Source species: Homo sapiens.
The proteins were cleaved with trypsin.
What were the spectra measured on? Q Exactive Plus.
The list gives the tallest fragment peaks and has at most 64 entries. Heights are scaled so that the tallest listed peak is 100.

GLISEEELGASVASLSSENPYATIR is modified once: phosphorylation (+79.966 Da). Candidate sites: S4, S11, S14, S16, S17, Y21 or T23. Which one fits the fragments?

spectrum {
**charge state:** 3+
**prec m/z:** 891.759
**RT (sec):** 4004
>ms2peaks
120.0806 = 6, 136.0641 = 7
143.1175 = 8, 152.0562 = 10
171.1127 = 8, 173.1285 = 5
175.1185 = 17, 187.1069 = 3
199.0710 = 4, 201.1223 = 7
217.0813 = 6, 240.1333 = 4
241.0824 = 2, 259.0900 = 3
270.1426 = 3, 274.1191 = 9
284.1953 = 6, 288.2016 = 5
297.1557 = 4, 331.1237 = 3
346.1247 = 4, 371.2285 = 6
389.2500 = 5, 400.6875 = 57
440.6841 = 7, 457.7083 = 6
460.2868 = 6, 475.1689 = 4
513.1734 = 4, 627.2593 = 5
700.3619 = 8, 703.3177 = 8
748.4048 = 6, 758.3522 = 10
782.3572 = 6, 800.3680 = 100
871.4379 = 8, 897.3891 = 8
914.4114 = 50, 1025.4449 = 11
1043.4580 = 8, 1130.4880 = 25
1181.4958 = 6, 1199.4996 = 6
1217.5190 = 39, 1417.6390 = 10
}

Modification site Y21, peptide GLISEEELGASVASLSSENPY[Phospho]ATIR. Agreement with y3 at 389.2500 and y4 at 460.2868 is found for Y21 but not for T23. With the modification on Y21 there is a fit to y6²⁺ at 400.6875, y6 at 800.3680 and y7 at 914.4114; with it on S17 there is not. It is Y21, and not S16, that fits y6²⁺ at 400.6875, y6 at 800.3680 and y7 at 914.4114.

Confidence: 99%
Marked peaks:
m/z 143.12: a2
m/z 171.11: b2
m/z 173.13: int IS-CO
m/z 175.12: y1
m/z 187.11: int SV
m/z 199.07: int SE-H2O
m/z 201.12: int IS
m/z 217.08: int SE
m/z 241.08: int EE-H2O
m/z 259.09: int EE
m/z 284.20: b3
m/z 288.20: y2
m/z 331.12: int SEN
m/z 346.12: int SEE
m/z 371.23: b4
m/z 389.25: y3
m/z 400.69: y6²⁺
m/z 457.71: y7²⁺
m/z 460.29: y4
m/z 475.17: int SEEE
m/z 513.17: int PY[Phospho]AT
m/z 703.32: y5
m/z 758.35: b7
m/z 782.36: y6-H2O
m/z 800.37: y6
m/z 871.44: b8
m/z 897.39: y7-NH3
m/z 914.41: y7
m/z 1025.44: y8-H2O
m/z 1043.46: y8
m/z 1130.49: y9
m/z 1199.50: y10-H2O
m/z 1217.52: y10
m/z 1417.64: y12